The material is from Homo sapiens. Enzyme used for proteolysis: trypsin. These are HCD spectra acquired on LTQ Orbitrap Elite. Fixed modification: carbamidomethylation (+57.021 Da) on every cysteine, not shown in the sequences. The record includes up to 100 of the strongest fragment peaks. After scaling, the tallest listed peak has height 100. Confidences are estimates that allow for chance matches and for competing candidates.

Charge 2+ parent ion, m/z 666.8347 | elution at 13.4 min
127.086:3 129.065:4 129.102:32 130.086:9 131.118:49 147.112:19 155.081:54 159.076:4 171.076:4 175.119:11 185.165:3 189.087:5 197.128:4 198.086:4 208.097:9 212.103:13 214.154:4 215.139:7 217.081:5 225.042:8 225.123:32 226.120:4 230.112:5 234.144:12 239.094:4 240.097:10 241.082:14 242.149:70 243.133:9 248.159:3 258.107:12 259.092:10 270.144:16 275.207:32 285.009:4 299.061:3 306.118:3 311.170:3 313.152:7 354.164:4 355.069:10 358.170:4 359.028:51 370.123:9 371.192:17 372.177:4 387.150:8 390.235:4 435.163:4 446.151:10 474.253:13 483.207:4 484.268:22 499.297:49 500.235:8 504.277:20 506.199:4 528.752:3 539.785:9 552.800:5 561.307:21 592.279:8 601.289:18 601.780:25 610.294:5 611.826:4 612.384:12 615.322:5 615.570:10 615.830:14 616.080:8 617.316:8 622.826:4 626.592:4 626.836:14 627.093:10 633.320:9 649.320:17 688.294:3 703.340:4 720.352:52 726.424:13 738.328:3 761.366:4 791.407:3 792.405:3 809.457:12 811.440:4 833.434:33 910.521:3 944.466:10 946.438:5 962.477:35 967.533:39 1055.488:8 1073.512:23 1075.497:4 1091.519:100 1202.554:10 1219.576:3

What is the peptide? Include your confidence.
LQEELSENDKK - high, 99%

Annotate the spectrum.
ion	m/z
y9	1091.519
b2	242.149
y6	720.352
y8	962.477
y7	833.434
b2-NH3	225.123
y1-H2O	129.102
y2	275.207
y10-NH3(2+)	601.780
y9-H2O	1073.512
y4	504.277
y1	147.112
y10-H2O(2+)	601.289
b3	371.192
internal EE-H2O	241.082
internal QE	258.107
internal QE-H2O	240.097
y10-NH3	1202.554
y8-H2O	944.466
internal EE	259.092
internal SEND	446.151
y5	633.320
y1-NH3	130.086
internal EL	243.133
b4	500.235
internal QEE	387.150
internal EL-CO	215.139
y10(2+)	610.294
internal SE	217.081
internal SE-CO	189.087
internal QE-CO	230.112
b3-NH3	354.164
internal NDK	358.170
b4-NH3	483.207
internal EEL	372.177
a2	214.154
y3	390.235
y10	1219.576

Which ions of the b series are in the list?
b2, b3 and b4.